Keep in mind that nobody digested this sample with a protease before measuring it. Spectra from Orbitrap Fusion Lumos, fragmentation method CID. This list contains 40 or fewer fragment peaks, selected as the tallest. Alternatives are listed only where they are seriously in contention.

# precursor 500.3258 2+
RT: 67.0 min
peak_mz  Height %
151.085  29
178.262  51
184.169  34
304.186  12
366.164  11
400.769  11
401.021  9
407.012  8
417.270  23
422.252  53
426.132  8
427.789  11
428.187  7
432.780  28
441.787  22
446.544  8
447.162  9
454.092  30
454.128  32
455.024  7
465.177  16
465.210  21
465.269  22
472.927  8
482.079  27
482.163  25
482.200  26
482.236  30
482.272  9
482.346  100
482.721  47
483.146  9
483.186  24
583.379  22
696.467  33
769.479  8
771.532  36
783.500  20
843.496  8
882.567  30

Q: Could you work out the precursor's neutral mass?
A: A neutral mass of 998.637 Da follows from (m/z − 1.00728) × 2.

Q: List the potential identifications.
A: VEKILLSVV
Reliability: confident

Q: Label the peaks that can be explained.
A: 771.53 = y7 | 696.47 = b6 | 882.57 = b8 | 432.78 = b8-H2O^2 | 417.27 = y4 | 583.38 = b5 | 441.79 = b8^2 | 783.50 = b7 | 304.19 = y3

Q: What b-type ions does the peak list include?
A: b5, b6, b7 and b8.

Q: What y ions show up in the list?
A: y3, y4 and y7.